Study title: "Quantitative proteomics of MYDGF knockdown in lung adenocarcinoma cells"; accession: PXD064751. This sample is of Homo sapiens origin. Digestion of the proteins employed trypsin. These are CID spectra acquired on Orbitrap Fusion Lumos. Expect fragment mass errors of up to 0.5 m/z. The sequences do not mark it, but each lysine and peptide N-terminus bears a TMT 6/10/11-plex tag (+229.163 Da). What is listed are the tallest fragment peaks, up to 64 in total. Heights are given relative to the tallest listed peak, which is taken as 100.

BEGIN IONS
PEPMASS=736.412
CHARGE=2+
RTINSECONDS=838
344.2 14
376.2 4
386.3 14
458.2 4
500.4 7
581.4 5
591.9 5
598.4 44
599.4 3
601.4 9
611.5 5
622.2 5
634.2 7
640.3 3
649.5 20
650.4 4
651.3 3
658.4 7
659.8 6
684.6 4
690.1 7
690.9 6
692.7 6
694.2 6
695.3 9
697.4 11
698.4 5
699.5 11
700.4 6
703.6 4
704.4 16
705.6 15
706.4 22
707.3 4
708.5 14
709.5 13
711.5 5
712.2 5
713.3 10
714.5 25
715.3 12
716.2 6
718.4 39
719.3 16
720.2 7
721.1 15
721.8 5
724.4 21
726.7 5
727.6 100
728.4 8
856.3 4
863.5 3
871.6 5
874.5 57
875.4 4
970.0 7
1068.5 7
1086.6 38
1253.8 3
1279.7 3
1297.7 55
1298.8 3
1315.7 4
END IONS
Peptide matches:
#1 RPDTTAPLTDR - 99%
Mods: only the fixed ones | Chemical formula: C59[13C]4H107N18[15N]O21 | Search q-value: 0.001 | Protein: Conserved oligomeric Golgi complex subunit 3 (COG3, Q96JB2)
What each peak is:
386.3  b(1)
581.4  b(3)-NH3
598.4  b(3)
599.4  b(3)+i
601.4  y(5)
649.5  b(10)^2
699.5  b(4)
700.4  b(4)+i
727.6  parent-H2O^2
871.6  b(6)
874.5  y(8)
875.4  y(8)+i
1086.6  y(10)
1279.7  b(10)-H2O
1297.7  b(10)
1298.8  b(10)+i